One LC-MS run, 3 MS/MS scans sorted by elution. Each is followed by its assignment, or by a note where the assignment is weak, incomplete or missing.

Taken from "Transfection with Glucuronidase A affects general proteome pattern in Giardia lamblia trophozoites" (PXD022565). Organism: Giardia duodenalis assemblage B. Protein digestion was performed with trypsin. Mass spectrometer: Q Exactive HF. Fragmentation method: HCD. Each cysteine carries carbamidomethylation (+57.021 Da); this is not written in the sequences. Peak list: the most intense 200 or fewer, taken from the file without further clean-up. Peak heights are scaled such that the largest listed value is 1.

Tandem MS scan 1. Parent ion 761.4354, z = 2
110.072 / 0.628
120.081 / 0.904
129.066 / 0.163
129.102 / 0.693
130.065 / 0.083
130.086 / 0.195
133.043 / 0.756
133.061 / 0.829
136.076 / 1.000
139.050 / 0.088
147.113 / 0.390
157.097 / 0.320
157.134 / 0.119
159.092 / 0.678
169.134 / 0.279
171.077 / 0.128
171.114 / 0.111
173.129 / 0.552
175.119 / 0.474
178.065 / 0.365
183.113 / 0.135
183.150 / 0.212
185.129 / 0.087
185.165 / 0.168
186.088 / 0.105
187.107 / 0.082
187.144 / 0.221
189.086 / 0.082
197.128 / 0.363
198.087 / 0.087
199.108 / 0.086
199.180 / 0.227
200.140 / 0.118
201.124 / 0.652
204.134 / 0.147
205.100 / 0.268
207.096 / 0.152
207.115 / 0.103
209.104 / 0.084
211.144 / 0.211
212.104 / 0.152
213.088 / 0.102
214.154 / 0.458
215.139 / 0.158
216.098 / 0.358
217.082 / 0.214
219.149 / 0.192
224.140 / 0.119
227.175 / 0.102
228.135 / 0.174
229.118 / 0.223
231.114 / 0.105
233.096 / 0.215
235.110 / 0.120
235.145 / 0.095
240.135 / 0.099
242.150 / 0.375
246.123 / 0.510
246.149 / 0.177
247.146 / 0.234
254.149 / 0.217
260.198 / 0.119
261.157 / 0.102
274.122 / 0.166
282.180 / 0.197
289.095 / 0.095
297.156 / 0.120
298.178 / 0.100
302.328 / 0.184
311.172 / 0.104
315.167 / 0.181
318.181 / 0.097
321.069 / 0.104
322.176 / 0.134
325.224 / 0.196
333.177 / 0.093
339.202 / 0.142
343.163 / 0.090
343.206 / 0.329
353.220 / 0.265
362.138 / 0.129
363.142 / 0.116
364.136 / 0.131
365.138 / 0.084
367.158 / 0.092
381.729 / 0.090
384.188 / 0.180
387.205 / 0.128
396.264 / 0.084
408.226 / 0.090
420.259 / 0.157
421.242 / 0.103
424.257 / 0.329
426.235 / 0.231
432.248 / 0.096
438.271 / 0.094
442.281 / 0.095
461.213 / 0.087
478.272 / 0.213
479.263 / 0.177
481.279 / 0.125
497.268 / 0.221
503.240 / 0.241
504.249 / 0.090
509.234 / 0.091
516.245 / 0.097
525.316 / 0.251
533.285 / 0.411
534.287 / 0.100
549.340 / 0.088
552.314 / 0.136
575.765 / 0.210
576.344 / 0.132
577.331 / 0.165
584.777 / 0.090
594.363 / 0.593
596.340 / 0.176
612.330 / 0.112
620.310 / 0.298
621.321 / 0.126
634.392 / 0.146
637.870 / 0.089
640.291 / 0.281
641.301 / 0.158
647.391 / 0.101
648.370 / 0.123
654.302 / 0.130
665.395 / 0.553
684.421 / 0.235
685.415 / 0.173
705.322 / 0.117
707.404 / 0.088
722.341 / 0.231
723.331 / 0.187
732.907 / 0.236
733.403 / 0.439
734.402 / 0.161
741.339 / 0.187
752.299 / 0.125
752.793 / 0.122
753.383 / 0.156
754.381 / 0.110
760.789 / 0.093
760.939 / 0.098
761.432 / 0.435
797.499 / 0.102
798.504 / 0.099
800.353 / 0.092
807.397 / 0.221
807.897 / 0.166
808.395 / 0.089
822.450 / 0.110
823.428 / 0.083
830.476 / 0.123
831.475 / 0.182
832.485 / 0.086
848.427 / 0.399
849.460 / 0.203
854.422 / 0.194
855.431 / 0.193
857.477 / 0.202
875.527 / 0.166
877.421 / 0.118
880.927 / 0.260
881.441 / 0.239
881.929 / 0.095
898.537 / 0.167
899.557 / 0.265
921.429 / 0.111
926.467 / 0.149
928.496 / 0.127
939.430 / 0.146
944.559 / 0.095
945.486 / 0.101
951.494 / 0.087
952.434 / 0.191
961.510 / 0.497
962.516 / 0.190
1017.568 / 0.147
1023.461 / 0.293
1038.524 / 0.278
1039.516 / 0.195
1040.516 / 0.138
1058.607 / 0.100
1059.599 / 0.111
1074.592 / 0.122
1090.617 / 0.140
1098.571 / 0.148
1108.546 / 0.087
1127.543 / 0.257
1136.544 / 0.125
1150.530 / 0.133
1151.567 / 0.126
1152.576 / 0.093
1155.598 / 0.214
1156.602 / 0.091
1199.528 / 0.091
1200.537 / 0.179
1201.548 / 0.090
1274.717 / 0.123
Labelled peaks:
133.061 y1+ +N
246.149 y2+ +L
333.177 y3+ +S
432.248 y4+ +V
857.477 y8+
928.496 y9+ +A
242.150 b2+ +QL
339.202 b3+ +P
438.271 b4+ +V
594.363 b6+ +GV
665.395 b7+ +A
875.527 b9+ +PI
1090.617 b11+ +SQ
228.135 y2-H2O+
229.118 y2-NH3+
315.167 y3-H2O+
224.140 b2-H2O+
322.176 b3-NH3+
420.259 b4-H2O+
421.242 b4-NH3+
478.272 b5-NH3+
576.344 b6-H2O+
577.331 b6-NH3+
647.391 b7-H2O+
648.370 b7-NH3+
944.559 b10-H2O+
214.154 a2+
761.432 precursor++
Proposed peptide: QLPVGVAPISQVSLN
Conf.: 98%
Formula: C68H116N18O21
Calculated mass: 1520.8562 Da
Organism: Giardia duodenalis

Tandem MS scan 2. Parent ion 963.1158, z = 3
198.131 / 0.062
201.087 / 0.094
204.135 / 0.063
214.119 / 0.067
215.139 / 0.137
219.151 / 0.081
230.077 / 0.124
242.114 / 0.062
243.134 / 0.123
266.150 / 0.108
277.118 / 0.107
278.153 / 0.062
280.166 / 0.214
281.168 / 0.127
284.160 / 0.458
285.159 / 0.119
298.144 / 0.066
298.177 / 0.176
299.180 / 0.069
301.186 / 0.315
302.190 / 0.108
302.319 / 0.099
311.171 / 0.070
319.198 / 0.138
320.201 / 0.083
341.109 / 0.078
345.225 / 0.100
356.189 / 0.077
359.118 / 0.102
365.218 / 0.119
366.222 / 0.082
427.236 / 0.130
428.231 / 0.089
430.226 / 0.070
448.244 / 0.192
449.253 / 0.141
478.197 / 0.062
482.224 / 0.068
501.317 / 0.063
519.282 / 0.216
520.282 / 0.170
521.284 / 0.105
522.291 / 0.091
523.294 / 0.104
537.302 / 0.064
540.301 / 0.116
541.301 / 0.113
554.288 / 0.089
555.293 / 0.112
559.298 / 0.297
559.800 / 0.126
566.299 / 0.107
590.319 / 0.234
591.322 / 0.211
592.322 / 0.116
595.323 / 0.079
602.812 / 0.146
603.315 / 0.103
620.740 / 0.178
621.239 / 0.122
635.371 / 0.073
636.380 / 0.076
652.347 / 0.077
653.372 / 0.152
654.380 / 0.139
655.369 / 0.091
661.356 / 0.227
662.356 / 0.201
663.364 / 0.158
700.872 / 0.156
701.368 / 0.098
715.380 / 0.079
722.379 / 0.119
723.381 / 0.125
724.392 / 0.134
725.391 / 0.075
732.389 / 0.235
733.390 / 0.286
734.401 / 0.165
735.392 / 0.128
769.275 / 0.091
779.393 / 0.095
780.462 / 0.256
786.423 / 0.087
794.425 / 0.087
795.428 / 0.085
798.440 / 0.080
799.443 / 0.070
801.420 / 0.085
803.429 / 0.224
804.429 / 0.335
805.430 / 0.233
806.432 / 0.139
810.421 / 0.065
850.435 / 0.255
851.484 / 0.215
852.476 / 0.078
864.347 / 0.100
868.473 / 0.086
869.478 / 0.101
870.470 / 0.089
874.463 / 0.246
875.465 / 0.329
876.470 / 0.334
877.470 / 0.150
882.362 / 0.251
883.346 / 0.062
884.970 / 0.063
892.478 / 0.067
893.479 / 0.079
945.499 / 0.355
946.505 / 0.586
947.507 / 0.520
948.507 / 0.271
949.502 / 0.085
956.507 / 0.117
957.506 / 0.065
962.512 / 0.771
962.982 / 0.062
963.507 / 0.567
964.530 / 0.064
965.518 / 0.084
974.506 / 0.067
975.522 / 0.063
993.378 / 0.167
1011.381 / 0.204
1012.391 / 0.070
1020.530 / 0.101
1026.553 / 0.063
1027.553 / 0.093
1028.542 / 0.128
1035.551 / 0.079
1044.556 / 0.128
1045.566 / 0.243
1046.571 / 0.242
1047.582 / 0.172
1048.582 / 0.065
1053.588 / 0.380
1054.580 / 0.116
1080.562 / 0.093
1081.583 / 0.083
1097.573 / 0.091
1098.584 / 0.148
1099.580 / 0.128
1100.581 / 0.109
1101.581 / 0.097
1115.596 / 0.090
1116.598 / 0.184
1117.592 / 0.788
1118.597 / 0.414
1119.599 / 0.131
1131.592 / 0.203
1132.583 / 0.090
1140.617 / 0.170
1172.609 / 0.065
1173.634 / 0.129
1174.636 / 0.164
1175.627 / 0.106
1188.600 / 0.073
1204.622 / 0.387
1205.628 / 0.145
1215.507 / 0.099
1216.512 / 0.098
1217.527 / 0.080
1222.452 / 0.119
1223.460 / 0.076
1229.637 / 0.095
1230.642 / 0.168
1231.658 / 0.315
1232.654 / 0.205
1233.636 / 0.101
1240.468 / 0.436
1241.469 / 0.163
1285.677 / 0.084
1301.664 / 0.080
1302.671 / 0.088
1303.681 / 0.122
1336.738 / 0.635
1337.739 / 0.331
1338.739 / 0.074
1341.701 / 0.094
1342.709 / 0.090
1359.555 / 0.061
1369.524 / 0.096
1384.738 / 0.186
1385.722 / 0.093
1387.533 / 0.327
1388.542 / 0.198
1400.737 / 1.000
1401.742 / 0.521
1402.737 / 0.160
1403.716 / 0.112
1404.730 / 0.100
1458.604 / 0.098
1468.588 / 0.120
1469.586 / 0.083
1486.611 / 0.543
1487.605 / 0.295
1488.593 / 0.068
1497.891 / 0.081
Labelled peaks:
345.225 y3+ +GLR
501.317 y5+ +GV
779.393 y7+ +MM[+15.9949]
850.435 y8+ +A
1020.530 y10+ +GL
1117.592 y11+ +P
559.298 y11++
1204.622 y12+ +S
602.812 y12++
1303.681 y13+ +V
652.347 y13++
1400.737 y14+ +P
700.872 y14++
478.197 b5+
769.275 b7+ +CM
882.362 b8+ +L
1240.468 b12+
620.740 b12++
1387.533 b13+ +F
1486.611 b14+ +V
1053.588 y11-CH4SO+
1140.617 y12-CH4SO+
1285.677 y13-H2O+
1336.738 y14-CH4SO+
864.347 b8-H2O+
993.378 b9-H2O+
1222.452 b12-H2O+
1369.524 b13-H2O+
1468.588 b14-H2O+
1359.555 a13+
214.119 int(GVG)
230.077 int(GGD)
242.114 int(SPG)
266.150 int(PVS-H2O)
284.160 int(PVS)
359.118 int(EGGD)
559.800 y11++ M+1
603.315 y12++ M+1
621.239 b12++ M+1
701.368 y14++ M+1
1118.597 y11+ M+1
1119.599 y11+ M+2
1205.628 y12+ M+1
1223.460 b12-H2O+ M+1
1241.469 b12+ M+1
1337.739 y14-CH4SO+ M+1
1338.739 y14-CH4SO+ M+2
1388.542 b13+ M+1
1401.742 y14+ M+1
1402.737 y14+ M+2
1469.586 b14-H2O+ M+1
1487.605 b14+ M+1
Proposed peptide: EGGPHCMLEGGDFVPVSPGLAMM[+15.9949]GVGLR isolated at M+1
Conf.: 45%
Lower-ranked matches: EGGPHCMLEGGDFVPVSPGLAM[+15.9949]MGVGLR isolated at M+1 [45%]
The doubt is over which residue is modified.

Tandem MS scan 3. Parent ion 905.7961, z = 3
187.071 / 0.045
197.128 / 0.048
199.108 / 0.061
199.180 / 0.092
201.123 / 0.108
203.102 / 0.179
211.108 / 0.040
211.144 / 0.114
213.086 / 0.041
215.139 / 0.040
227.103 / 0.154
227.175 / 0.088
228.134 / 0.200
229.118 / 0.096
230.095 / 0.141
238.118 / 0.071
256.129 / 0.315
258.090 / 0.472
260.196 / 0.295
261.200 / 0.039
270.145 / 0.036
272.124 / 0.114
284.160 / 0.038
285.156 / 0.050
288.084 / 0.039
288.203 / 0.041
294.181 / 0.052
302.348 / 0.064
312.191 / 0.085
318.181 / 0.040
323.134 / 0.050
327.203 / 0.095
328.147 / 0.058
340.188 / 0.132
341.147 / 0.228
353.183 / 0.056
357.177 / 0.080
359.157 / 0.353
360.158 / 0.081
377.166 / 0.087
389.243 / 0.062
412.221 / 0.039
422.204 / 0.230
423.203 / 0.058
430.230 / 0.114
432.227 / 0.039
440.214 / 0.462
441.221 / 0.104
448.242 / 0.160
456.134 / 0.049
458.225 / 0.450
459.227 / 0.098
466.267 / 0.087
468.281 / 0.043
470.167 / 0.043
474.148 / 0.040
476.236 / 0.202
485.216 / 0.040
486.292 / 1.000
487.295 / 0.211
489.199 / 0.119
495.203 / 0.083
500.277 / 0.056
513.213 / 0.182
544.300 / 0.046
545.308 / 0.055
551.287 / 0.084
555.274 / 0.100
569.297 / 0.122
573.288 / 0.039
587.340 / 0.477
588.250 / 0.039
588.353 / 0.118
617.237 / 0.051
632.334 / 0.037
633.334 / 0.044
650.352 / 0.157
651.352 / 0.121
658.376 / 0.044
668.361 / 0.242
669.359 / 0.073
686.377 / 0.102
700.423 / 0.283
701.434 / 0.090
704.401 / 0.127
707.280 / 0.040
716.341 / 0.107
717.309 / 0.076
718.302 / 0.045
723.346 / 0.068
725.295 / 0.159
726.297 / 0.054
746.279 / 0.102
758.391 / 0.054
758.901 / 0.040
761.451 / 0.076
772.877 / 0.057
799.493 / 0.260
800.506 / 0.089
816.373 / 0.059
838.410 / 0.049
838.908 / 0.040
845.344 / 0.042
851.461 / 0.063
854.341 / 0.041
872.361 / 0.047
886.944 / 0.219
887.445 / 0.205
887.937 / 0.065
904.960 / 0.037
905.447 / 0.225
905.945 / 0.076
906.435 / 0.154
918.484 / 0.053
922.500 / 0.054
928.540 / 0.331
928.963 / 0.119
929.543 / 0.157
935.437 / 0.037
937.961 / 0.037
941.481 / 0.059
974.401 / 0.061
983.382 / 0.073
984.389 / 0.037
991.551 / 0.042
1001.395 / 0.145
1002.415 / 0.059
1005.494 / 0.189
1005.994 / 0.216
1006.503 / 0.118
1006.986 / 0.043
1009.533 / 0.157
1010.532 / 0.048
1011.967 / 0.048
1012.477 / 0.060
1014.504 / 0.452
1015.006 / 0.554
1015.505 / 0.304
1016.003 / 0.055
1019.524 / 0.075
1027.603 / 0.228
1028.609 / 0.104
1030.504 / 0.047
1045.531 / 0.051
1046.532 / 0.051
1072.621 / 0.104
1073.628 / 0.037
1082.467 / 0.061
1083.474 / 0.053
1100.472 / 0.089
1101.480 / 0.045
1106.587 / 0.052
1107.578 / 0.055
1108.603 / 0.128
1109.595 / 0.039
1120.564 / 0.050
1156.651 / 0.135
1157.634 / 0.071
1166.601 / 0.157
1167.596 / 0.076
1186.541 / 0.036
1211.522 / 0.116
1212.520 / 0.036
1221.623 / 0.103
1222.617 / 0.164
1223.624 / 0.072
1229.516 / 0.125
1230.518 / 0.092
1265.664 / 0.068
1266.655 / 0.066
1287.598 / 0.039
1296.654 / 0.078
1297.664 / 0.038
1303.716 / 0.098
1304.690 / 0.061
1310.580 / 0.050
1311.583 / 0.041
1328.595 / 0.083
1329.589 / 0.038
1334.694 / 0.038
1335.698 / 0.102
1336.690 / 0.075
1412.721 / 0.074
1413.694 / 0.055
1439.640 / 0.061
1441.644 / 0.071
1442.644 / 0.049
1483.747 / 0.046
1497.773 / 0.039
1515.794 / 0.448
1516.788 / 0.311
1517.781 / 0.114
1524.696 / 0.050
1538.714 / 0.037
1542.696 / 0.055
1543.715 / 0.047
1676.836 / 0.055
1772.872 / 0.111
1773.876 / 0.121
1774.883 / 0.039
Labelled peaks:
260.196 y2+ +LK
389.243 y3+ +E
486.292 y4+ +P
587.340 y5+ +T
700.423 y6+ +L
799.493 y7+ +V
928.540 y8+ +E
1027.603 y9+ +V
1156.651 y10+ +E
1303.716 y11+ +F
1515.794 y13+ +PD
838.410 y14++ +C
1772.872 y15+ +P
886.944 y15++
1014.504 y18++ +PGT
203.102 b2+ +TT
377.166 b4+ +SS
476.236 b5+ +V
573.288 b6+ +P
686.377 b7+ +I
468.281 y4-H2O+
1497.773 y13-H2O+
1005.494 y18-H2O++
272.124 b3-H2O+
359.157 b4-H2O+
458.225 b5-H2O+
555.274 b6-H2O+
668.361 b7-H2O+
448.242 a5+
658.376 a7+
197.128 int(VP)
199.108 int(TP)
201.123 int(EV-CO)
211.108 int(EV-H2O)
211.144 int(PI)
213.086 int(PD)
215.139 int(LT)
227.103 int(PE)
229.118 int(EV)
230.095 int(PC-CO)
238.118 int(PGT-H2O)
256.129 int(PGT)
258.090 int(PC)
284.160 int(SVP)
294.181 int(LTP-H2O)
312.191 int(LTP)
328.147 int(TPE)
340.188 int(PEL)
353.183 int(PGTP)
360.158 int(PDF)
466.267 int(PIPGT)
470.167 int(PCPD)
489.199 int(PDFE)
513.213 int(PGTPC)
617.237 int(PCPDF)
717.309 int(PDFEVE)
746.279 int(PCPDFE)
261.200 y2+ M+1
459.227 b5-H2O+ M+1
487.295 y4+ M+1
669.359 b7-H2O+ M+1
838.908 y14++ M+1
887.445 y15++ M+1
929.543 y8+ M+1
1005.994 y18-H2O++ M+1
1006.503 y18-H2O++ M+2
1015.006 y18++ M+1
1015.505 y18++ M+2
1016.003 y18++ M+3
1028.609 y9+ M+1
1516.788 y13+ M+1
1517.781 y13+ M+2
1773.876 y15+ M+1
1774.883 y15+ M+2
Proposed peptide: TTSSVPIPGTPCPDFEVEVLTPELK isolated at M+2
Conf.: 99%
Formula: C121H193N27O41S
Calculated mass: 2712.3568 Da